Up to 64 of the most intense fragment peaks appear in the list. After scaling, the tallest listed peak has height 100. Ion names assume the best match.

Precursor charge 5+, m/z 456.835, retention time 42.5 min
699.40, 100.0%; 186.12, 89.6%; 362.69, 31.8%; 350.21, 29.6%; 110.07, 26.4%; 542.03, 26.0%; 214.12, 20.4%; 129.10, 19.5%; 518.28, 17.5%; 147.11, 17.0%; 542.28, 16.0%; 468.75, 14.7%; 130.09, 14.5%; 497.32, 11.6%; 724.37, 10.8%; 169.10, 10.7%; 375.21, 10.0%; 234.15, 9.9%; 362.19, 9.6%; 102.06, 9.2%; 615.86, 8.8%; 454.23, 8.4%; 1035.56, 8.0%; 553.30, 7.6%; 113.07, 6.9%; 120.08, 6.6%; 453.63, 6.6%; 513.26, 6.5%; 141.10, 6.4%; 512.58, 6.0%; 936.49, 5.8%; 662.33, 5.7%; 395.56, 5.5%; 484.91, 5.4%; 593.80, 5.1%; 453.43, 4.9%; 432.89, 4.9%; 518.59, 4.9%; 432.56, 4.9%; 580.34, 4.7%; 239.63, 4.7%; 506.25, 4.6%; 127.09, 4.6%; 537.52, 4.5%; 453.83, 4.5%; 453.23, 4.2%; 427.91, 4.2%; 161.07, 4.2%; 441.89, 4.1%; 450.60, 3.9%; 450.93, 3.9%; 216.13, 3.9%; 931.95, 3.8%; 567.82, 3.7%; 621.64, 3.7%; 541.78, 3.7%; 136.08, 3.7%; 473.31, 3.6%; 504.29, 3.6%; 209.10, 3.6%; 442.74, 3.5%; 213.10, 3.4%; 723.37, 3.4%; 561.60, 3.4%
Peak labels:
y(1): 147.11
y(4): 497.32
b(4): 506.25
b(9)^2: 593.80
b(10)^2: 662.33
b(10)^3: 441.89
b(11)^3: 484.91
b(12)^3: 518.59
b(13)^3: 561.60
y(1)-H2O: 129.10
y(1)-NH3: 130.09
b(15)-H2O^2: 931.95
prec-H2O^5: 453.23
prec-NH3^5: 453.43
Imm-E: 102.06
Imm-H: 110.07
Imm-F: 120.08
prec-NH3^5 M+1: 453.63
prec-NH3^5 M+2: 453.83
Rank 1: (pyro)-QRTHVMRFFHETETPRPK, high, 90%
Modified residues: cyclisation to pyroglutamate on the N-terminus; Chemical formula: C101H154N32O27S; Calculated monoisotopic mass: 2279.1382 Da; Bonds covered: 8 of 17; From protein: NADH dehydrogenase [ubiquinone] 1 alpha subcomplex subunit 6 (Ndufa6, Q9CQZ5); Residues: 102-119

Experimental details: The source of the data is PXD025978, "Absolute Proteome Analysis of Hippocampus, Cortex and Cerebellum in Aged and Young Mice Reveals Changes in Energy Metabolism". Species sampled: Mus musculus. Experimental condition: strain: C57BL/10J; extract: SDS lysate, MED FASP LysC and trypsin digest. Digestion was done with trypsin. The peptide ions were fragmented by HCD; the mass spectrometer was Q Exactive HF.